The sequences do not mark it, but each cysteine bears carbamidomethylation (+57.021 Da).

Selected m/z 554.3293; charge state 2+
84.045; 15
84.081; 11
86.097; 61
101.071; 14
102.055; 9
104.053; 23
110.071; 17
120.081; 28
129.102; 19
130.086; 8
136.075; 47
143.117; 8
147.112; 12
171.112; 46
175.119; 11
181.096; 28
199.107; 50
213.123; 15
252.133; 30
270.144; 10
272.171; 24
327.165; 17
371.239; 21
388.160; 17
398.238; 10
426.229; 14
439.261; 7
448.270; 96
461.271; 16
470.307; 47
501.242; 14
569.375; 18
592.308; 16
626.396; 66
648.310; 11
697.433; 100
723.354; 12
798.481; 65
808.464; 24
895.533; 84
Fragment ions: int(PT-28) at 171.112; y1 at 175.119; int(PT-18) at 181.096; int(PT) at 199.107; b2 at 213.123; int(PTA-18) at 252.133; int(PTA) at 270.144; y2 at 272.171; int(PTAG) at 327.165; y3 at 371.239; y9-18(2+) at 439.261; y9(2+) at 448.270; y4 at 470.307; y5 at 569.375; y6 at 626.396; y7 at 697.433; y8 at 798.481; y9 at 895.533
Sequences that fit:
1) (+42.01)-AVPTAGVVVPR	secure
PTMs: acetylation on the N-terminus
Molecular formula: C50H86N14O14
Theoretical neutral mass: 1106.6448 Da
Precursor mass error: -0.7 ppm
Explained intensity: 64%
Bond coverage: 9 of 10
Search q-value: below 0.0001
Protein: UBC core domain-containing protein (100122032, A0A7M7LMP9)
Taxon: Nasonia vitripennis
Residues whose order the peaks leave open: A1-V2
Probable co-eluting peptide: SYHIFYQMMSGAVK/3 at m/z 554.60, with y1 at 147.112; b3 at 388.160; y5 at 461.271; b4 at 501.242; y6 at 592.308; b5 at 648.310; y7 at 723.354

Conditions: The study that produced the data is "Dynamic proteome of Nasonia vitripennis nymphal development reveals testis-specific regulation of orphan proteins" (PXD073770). Species sampled: Nasonia vitripennis. The digestion used trypsin. MS instrument: Q Exactive HF.